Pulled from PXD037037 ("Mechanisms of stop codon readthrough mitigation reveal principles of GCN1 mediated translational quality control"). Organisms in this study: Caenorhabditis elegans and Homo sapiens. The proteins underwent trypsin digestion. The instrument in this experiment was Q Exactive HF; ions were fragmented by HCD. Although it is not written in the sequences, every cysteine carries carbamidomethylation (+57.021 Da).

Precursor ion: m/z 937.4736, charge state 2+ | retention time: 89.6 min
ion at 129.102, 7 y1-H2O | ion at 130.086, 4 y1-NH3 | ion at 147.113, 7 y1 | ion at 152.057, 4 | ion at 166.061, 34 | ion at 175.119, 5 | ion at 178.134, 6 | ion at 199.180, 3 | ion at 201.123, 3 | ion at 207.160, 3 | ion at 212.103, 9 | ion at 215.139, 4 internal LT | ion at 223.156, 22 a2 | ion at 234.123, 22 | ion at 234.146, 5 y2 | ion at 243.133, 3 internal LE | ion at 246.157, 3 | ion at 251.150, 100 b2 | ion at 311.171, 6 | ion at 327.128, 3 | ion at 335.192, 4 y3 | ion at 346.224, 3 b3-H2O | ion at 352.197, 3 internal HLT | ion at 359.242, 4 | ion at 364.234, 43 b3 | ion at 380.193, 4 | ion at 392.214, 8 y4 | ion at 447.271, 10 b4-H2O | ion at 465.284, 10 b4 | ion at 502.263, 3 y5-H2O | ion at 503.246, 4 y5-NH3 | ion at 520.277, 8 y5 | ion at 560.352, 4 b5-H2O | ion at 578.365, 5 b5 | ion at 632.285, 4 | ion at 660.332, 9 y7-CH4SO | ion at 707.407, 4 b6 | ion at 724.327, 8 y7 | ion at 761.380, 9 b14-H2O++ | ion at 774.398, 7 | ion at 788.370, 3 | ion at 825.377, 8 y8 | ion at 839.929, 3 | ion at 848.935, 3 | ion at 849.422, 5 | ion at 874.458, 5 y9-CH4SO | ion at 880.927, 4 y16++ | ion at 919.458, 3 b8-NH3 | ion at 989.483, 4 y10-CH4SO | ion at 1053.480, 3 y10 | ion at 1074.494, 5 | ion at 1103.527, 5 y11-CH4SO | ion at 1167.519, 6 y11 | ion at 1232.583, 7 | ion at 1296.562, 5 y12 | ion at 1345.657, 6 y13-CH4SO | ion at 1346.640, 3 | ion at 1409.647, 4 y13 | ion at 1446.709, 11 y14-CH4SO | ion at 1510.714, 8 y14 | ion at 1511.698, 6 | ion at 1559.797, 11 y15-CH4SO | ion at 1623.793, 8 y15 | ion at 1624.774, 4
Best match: IHLTLENDITGM[Oxidation]QGTSK
Estimated probability: 0.99
Elemental formula: C78H132N22O29S
Precursor error: +4.0 ppm
Intensity explained: 71%
Bonds covered: 14 of 16